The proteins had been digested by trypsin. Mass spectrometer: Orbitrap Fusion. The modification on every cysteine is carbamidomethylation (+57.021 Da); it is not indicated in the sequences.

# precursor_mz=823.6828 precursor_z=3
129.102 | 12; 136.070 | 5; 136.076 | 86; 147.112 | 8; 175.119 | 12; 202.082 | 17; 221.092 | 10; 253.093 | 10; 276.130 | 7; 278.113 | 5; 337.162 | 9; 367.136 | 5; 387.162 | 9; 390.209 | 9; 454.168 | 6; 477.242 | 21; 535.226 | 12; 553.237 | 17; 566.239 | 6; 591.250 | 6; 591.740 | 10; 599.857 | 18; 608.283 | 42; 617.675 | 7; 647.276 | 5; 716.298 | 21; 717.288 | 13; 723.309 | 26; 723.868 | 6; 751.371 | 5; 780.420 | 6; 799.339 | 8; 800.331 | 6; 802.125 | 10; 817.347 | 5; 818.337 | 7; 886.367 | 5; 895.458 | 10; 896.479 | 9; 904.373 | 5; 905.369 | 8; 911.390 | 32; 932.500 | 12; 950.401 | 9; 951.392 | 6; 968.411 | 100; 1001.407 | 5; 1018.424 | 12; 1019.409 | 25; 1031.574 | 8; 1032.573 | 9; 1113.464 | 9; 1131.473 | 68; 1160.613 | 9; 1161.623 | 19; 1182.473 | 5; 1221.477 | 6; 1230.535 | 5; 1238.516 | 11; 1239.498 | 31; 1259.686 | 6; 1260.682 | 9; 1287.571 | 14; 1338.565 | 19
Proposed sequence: HDNSVYTSN[Deamidated]YGVYGSTDMSSQR [high]
Calculated monoisotopic mass: 2468.0186 Da
Explained intensity: 72%
Bond coverage: 18 of 21
Residues whose order the peaks leave open: H1-D2, S15-T16, S20-Q21
Explained peaks: 136.076 immonium Y, 175.119 y1, 202.082 internal-NS, 221.092 internal-YG, 253.093 b2, 367.136 b3, 390.209 y3, 454.168 b4, 477.242 y4, 535.226 b5-H2O, 553.237 b5, 566.239 y10^2, 591.250 y5-NH3, 591.740 b10^2, 608.283 y5, 716.298 b6, 723.309 y6, 799.339 b7-H2O, 817.347 b7, 818.337 y15-NH3^2, 886.367 b8-H2O, 904.373 b8, 911.390 y8, 950.401 y9-H2O, 951.392 y9-NH3, 968.411 y9, 1019.409 b9, 1113.464 y10-H2O, 1131.473 y10, 1182.473 b10, 1221.477 b11-H2O, 1230.535 y11, 1239.498 b11, 1287.571 y12, 1338.565 b12